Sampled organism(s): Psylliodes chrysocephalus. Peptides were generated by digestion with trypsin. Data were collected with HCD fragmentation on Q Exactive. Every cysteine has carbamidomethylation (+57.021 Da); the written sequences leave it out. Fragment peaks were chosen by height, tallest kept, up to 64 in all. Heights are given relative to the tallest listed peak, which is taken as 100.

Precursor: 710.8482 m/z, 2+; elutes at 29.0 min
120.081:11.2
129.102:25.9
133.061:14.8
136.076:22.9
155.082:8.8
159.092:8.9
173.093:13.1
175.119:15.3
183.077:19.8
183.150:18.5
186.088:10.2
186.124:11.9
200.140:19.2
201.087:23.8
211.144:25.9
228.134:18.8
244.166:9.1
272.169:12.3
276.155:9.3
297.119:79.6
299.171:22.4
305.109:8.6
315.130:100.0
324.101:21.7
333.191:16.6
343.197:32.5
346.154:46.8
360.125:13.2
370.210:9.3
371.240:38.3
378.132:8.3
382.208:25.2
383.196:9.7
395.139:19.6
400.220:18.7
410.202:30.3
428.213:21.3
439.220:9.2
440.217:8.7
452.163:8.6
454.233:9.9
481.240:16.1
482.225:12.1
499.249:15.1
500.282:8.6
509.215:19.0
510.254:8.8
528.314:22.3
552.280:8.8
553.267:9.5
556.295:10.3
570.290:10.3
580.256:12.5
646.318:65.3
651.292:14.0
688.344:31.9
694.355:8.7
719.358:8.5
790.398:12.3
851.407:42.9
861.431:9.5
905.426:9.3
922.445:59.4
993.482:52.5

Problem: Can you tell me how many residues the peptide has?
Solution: Residue count: 13.

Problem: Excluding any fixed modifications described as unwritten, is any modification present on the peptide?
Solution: The answer is no.

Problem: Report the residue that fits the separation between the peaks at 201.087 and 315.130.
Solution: A gap of 114.043 fits asparagine (N), residue mass 114.043.

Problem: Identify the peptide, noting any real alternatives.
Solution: EANLAAYCGKPIN, secure, 98%

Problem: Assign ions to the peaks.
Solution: 315.130 [b3] | 297.119 [b3-18] | 922.445 [y8] | 993.482 [y9] | 346.154 [int(CGK)] | 851.407 [y7] | 343.197 [y3] | 688.344 [y6] | 410.202 [b4-18] | 211.144 [int(PI)] | 201.087 [b2] | 136.076 [Imm-Y] | 299.171 [int(ANL)] | 528.314 [y5] | 324.101 [int(YC)] | 428.213 [b4] | 183.077 [b2-18] | 395.139 [int(AYC)] | 509.215 [int(YCGK)] | 228.134 [y2-18] | 400.220 [a4] | 183.150 [int(PI-28)] | 481.240 [b5-18] | 499.249 [b5] | 133.061 [y1] | 173.093 [a2] | 482.225 [b5-17] | 186.124 [int(GK)] | 570.290 [b6] | 186.088 [int(AN)] | 553.267 [b6-17] | 905.426 [y8-17] | 370.210 [int(ANLA)] | 552.280 [b6-18] | 452.163 [int(AYCG)]

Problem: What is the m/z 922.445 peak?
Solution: The identity of the m/z 922.445 peak is y8: the last 8 residues (AYCGKPIN), charge 1+.

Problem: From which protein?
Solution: Dihydrolipoyl dehydrogenase (PSYICH_LOCUS2886, A0A9P0G820), residues 493 to 505.

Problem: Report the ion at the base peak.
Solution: m/z: 315.130 | Ion: b3 | Description: the first 3 residues (EAN), charge 1+